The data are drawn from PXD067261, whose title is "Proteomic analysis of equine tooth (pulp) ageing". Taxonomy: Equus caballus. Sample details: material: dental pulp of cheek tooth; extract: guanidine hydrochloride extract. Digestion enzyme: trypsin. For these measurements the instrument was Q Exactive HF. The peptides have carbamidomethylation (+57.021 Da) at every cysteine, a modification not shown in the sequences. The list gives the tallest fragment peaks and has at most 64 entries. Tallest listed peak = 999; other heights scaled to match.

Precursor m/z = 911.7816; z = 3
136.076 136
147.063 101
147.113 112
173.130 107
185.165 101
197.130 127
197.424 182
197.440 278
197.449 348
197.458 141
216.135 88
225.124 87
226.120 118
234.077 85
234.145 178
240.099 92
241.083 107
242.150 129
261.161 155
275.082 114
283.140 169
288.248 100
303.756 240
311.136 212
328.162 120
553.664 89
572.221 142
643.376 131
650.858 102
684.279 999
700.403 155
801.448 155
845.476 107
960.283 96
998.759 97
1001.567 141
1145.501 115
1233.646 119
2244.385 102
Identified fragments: 147.113 = y1 | 216.135 = y2-H2O | 234.145 = y2 | 240.099 = b3 | 283.140 = a4 | 311.136 = b4 | 643.376 = y6 | 684.279 = b7 | 700.403 = y7 | 801.448 = y8 | 1001.567 = y10
Peptide call: (pyro)-QGAACNVLFINSVDMESLTGPQAISK - probable
Chemical formula: C117H189N31O40S2 | Precursor mass error: +2.9 ppm | Share of listed intensity explained: 39% | Cleavages seen: 9 of 25 | From protein: Tensin 1 (TNS1, A0A3Q2H7S4) | Protein positions: 1822-1847 | Protein's organism: Equus caballus | Measured neutral mass: 2732.323 Da | Residues the ladder does not order: Q1-A3, C5-V7, L8-E16, S17-L18, P21-I24